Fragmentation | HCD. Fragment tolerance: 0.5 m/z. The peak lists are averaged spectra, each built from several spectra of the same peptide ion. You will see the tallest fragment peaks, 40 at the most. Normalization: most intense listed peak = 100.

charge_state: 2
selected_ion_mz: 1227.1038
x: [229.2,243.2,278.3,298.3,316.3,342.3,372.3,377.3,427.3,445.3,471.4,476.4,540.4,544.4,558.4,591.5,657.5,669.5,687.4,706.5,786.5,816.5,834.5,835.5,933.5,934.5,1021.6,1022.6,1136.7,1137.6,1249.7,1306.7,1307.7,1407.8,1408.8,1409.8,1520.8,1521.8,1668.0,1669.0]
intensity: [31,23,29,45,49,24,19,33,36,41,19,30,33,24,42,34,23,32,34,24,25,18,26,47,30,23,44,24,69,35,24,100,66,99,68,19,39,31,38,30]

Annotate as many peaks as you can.
y2 +MK: 278.3
y3 +V: 377.3
y4 +V: 476.4
y5 +D: 591.5
y6 +D: 706.5
y7 +E: 835.5
y8 +V: 934.5
y9 +S: 1021.6
y10 +D: 1136.7
y11 +I: 1249.7
y12 +G: 1306.7
y13 +T: 1407.8
y14 +L: 1520.8
y15 +F: 1668.0
y15 2+: 834.5
b3 +VSE: 316.3
b5 +VE: 544.4
b6 +L: 657.5
b7 +E: 786.5
b8 +F: 933.5
b3-H2O: 298.3
y9 M+1: 1022.6
y10 M+1: 1137.6
y12 M+1: 1307.7
y13 M+1: 1408.8
y14 M+1: 1521.8
y15 M+1: 1669.0

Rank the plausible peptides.
#1 VSEVELEFLTGIDSVEDDVVMK (confident, 99%)